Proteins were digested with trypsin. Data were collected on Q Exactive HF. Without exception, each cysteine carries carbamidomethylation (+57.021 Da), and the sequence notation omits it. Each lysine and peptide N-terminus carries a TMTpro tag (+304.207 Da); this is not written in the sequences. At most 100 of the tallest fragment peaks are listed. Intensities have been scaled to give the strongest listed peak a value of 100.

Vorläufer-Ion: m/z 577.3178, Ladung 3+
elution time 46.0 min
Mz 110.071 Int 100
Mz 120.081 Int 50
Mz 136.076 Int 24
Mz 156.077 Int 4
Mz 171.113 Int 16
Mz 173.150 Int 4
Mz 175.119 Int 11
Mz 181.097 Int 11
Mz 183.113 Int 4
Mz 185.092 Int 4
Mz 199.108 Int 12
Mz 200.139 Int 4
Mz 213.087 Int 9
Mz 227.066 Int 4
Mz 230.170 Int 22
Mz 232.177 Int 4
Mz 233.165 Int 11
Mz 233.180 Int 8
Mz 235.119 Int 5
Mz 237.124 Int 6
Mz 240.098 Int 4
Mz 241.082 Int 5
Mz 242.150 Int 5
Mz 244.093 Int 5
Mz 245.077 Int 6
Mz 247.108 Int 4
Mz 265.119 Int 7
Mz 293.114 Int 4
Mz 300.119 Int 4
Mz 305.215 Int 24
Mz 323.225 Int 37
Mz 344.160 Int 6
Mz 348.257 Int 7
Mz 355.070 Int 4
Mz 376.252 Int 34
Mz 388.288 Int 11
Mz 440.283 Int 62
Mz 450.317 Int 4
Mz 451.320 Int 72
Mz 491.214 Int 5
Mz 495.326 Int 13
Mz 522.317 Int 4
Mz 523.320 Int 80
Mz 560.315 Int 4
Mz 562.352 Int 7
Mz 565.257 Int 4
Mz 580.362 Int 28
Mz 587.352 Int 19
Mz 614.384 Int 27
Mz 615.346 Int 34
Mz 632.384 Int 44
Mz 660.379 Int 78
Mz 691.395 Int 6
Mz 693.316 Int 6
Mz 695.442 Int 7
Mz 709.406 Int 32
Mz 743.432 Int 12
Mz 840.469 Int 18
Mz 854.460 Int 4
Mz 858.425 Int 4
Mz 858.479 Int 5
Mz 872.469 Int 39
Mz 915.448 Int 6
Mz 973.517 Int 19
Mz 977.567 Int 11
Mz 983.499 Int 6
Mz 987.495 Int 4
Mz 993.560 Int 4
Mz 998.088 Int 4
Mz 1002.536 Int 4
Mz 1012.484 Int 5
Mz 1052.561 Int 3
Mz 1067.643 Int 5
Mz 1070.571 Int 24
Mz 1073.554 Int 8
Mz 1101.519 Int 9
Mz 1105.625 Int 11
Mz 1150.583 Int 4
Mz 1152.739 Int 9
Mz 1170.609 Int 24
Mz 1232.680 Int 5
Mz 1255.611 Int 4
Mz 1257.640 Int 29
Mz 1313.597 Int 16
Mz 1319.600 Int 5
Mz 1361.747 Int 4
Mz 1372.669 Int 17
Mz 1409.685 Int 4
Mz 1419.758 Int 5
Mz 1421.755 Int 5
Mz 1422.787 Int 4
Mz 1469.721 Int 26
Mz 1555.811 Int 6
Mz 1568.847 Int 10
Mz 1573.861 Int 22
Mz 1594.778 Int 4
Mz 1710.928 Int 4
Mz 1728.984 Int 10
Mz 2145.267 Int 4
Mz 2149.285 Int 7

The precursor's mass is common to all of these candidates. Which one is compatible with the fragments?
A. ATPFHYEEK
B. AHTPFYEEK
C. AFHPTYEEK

C. Matched b and y ions: 7 for A, 7 for B and 11 for C.

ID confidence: confident, 99%
Annotation:
- 110.071: imm(H)
- 120.081: imm(F)
- 136.076: imm(Y)
- 171.113: internal PT-CO
- 181.097: internal PT-H2O
- 199.108: internal PT
- 235.119: internal HP
- 237.124: internal TY-CO
- 247.108: internal TY-H2O
- 265.119: internal TY
- 293.114: internal YE
- 305.215: intact tag
- 348.257: a1
- 376.252: b1
- 451.320: y1
- 491.214: internal PTYE
- 495.326: a2
- 523.320: b2
- 562.352: y2-H2O
- 580.362: y2
- 632.384: a3
- 660.379: b3
- 691.395: y3-H2O
- 709.406: y3
- 840.469: b5-H2O
- 854.460: y4-H2O
- 858.479: b5
- 872.469: y4
- 973.517: y5
- 1052.561: y6-H2O
- 1070.571: y6
- 1150.583: b7